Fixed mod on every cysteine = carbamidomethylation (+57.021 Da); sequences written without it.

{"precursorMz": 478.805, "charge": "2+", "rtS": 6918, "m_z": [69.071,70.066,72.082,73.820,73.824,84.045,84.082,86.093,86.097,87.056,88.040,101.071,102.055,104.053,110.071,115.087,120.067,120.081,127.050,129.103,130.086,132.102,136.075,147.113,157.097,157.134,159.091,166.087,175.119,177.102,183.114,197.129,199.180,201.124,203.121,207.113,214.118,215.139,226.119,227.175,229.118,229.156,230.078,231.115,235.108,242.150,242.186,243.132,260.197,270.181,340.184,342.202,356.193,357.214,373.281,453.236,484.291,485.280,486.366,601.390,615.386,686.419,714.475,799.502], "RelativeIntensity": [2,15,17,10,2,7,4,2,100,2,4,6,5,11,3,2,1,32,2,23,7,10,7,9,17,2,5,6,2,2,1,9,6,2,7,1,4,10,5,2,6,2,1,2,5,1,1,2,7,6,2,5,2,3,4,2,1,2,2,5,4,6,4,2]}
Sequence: ELLDLLIK
Confidence: 99%
Chemical formula: C45H81N9O13
Explained intensity: 46%
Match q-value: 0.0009
Precursor neutral mass: 955.595 Da
Marked peaks:
  84.045 Imm-E-H2O
  84.082 Imm-K-NH3
  86.097 Imm-L/I
  88.040 Imm-D
  102.055 a1
  129.103 y1-H2O
  130.086 y1-NH3
  147.113 y1
  215.139 a2
  242.186 y2-H2O
  243.132 b2
  260.197 y2
  342.202 LLD internal
  373.281 y3
  453.236 b4-H2O
  486.366 y4
  601.390 y5
  714.475 y6

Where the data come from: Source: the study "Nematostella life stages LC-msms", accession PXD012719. Sample origin: Nematostella vectensis. Protein cleavage by trypsin. Mass spectrometer: Q Exactive. Fragmentation method: HCD.